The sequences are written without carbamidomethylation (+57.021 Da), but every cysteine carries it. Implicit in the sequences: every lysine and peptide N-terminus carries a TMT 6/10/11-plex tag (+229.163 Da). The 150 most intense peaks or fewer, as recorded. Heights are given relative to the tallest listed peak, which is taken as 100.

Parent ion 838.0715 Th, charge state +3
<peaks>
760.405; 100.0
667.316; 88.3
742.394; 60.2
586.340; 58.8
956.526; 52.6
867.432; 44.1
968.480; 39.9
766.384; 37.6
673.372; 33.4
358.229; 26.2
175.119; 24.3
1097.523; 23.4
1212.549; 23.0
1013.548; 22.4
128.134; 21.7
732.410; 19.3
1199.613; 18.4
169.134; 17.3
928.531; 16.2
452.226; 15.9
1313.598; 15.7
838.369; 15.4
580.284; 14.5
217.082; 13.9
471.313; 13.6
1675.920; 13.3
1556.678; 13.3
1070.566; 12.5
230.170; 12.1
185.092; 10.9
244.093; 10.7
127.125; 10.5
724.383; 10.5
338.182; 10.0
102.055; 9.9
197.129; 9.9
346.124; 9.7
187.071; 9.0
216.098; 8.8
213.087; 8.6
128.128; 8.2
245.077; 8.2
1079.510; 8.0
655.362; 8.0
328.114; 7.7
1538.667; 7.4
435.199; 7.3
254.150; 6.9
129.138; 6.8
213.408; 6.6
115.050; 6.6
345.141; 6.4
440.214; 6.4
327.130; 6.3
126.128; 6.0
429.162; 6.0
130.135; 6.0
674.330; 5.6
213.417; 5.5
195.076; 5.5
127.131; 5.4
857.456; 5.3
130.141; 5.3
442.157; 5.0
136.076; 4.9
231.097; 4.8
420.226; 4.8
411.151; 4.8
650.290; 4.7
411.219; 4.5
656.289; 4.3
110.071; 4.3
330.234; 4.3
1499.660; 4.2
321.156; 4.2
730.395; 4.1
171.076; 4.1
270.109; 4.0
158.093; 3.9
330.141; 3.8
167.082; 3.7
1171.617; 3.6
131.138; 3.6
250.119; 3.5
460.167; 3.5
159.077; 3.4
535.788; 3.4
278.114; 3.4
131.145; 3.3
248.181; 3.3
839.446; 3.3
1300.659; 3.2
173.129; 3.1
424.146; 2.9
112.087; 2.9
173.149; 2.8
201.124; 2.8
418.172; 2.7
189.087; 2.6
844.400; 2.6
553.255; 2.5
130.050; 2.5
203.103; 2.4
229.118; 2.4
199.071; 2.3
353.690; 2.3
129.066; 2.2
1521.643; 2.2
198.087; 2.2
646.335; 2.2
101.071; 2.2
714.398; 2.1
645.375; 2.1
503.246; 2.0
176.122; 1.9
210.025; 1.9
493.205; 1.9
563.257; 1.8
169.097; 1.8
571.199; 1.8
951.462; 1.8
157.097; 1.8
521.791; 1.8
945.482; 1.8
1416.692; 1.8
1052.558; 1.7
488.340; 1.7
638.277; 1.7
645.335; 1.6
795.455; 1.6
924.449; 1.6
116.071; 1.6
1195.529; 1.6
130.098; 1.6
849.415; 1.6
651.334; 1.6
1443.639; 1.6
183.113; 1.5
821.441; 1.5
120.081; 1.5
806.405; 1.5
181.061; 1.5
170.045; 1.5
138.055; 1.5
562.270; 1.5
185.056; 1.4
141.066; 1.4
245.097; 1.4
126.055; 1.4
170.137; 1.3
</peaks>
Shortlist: {"QIDSSPVGGETDETTVSQNYR": "99%"}
Modified residues: only the fixed ones
Mass error: -0.0 ppm
Matched intensity: 86%
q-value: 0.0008
Protein: Protein transport protein Sec16A (SEC16A, O15027)
Residues: 565-585
Protein's organism: Homo sapiens
Assignments: y1 (175.119) | y2 (338.182) | y3 (452.226) | y4 (580.284) | y5 (667.316) | y6 (766.384) | y7 (867.432) | y8 (968.480) | y9 (1097.523) | y10 (1212.549) | y11 (1313.598) | y13 (1499.660) | y14 (1556.678) | b1 (358.229) | b2 (471.313) | b3 (586.340) | b4 (673.372) | b5 (760.405) | b6 (857.456) | b7 (956.526) | b8 (1013.548) | b9 (1070.566) | b10 (1199.613) | b11 (1300.659) | y1-NH3 (158.093) | y2-NH3 (321.156) | y3-NH3 (435.199) | y4-H2O (562.270) | y4-NH3 (563.257) | y5-NH3 (650.290) | y7-H2O (849.415) | y8-NH3 (951.462) | y9-H2O (1079.510) | y10-NH3 (1195.529) | y14-H2O (1538.667) | b4-H2O (655.362) | b5-H2O (742.394) | b9-H2O (1052.558) | a1 (330.234) | a4 (645.375) | a5 (732.410) | a7 (928.531) | a10 (1171.617) | internal GG (115.050) | internal VG (157.097) | internal GE-CO (159.077) | internal SP-H2O (167.082) | internal PV-CO (169.134) | internal TV-CO (173.129) | internal TV-H2O (183.113) | internal SP (185.092) | internal GE (187.071) | internal TD-CO (189.087) | internal PV (197.129) | internal SQ-H2O (198.087) | internal TD-H2O (199.071) | internal TV (201.124) | internal TT (203.103) | internal ET-H2O (213.087) | internal SQ (216.098) | internal TD (217.082) | internal ID (229.118) | internal ET (231.097) | internal GGE (244.093) | internal DE (245.077) | internal NY-CO (250.119) | internal PVG (254.150) | internal NY (278.114) | internal ETD-H2O (328.114) | internal SQN (330.141) | internal GGET (345.141) | internal ETD (346.124) | internal PVGGE (440.214) | internal SQNY (493.205) | imm Q (101.071) | imm E (102.055) | imm R-NH3 (112.087) | imm Y (136.076) | intact tag (230.170) | reporter (126.128) | reporter (127.125) | reporter (127.131) | reporter (128.128) | reporter (128.134) | reporter (129.138) | reporter (130.135) | reporter (130.141) | reporter (131.138) | reporter (131.145) | internal PV-CO iso1 (170.137) | y1 iso1 (176.122) | internal GGE iso1 (245.097)

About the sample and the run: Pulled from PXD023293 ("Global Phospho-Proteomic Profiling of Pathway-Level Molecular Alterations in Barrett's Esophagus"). The sample was prepared from Homo sapiens. Proteolysis was carried out with trypsin. Tandem mass spectra were obtained on Q Exactive HF-X. Note that fragments of known charge are reported as if singly charged.